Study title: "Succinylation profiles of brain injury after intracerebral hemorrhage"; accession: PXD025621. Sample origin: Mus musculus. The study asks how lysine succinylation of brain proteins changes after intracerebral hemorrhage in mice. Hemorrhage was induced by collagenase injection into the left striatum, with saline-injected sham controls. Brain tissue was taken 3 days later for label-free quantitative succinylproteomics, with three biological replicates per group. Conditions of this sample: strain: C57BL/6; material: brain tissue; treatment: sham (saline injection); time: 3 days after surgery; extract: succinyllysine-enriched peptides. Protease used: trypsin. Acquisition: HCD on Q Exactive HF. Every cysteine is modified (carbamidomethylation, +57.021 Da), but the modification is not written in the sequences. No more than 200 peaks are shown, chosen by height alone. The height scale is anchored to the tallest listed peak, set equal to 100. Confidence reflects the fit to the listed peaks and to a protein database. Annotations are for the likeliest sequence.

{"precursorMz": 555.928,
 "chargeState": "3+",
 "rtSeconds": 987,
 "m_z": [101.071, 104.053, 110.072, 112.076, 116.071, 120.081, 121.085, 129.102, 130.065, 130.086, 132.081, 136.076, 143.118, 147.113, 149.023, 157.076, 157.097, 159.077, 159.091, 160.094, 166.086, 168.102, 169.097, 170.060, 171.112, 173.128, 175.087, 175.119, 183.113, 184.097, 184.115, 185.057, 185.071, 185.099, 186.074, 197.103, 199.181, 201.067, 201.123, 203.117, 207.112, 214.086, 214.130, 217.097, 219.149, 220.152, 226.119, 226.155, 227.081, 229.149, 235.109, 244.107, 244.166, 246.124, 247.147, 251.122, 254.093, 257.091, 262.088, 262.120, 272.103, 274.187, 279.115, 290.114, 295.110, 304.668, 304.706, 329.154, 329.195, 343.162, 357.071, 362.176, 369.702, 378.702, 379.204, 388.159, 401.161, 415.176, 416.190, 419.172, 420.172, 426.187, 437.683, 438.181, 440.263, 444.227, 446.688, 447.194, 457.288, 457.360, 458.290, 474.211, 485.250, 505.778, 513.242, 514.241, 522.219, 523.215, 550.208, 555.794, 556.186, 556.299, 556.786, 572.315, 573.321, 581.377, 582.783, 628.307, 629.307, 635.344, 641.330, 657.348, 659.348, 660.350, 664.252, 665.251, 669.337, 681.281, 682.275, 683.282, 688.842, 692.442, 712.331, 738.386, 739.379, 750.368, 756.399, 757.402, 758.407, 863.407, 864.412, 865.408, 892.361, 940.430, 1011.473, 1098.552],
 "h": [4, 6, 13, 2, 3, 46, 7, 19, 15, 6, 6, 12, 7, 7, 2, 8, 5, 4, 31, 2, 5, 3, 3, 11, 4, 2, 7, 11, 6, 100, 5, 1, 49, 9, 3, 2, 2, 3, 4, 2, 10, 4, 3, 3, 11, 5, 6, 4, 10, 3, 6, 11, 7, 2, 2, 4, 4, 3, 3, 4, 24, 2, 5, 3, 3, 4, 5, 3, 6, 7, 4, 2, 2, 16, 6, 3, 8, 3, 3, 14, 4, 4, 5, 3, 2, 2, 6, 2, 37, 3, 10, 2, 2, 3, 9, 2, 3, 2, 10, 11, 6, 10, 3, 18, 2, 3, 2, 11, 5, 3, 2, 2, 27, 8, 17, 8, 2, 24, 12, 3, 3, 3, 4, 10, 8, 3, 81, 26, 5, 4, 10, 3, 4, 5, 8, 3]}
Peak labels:
147.113 y1 +K
244.166 y2 +P
457.288 y4 +GR
229.149 y4++
572.315 y5 +D
659.348 y6 +S
756.399 y7 +P
378.702 y7++
1098.552 y9 +NK[Succinyl]
129.102 y1-H2O
130.086 y1-NH3
226.155 y2-H2O
440.263 y4-NH3
641.330 y6-H2O
738.386 y7-H2O
739.379 y7-NH3
369.702 y7-H2O++
550.208 b4-H2O
664.252 b5-H2O
892.361 b6-H2O
446.688 b6-H2O++
246.124 a2
329.154 int(DGR)
416.190 int(SDGR)
513.242 int(PSDGR)
104.053 immonium M
120.081 immonium F
159.091 immonium W
121.085 immonium F isotope
160.094 immonium W isotope
379.204 y7++ isotope
458.290 y4 isotope
514.241 int(PSDGR) isotope
573.321 y5 isotope
660.350 y6 isotope
665.251 b5-H2O isotope
757.402 y7 isotope
758.407 y7 2nd isotope
Interpretation: WSFM[Oxidation]NK[Succinyl]PSDGRPK
Match confidence: strong, 90%
Lower-ranked matches: W[Oxidation]SFMNK[Succinyl]PSDGRPK - very weak, 5%
Molecular formula: C73H108N20O23S | Calculated mass: 1664.7617 Da | Matched intensity: 41% | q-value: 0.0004 | Protein: NADH dehydrogenase [ubiquinone] flavoprotein 1, mitochondrial (Ndufv1, Q91YT0) | Location: 99-111 | Taxon: Mus musculus | Residues the ladder does not order: W1-M4, N5-K6, G10-R11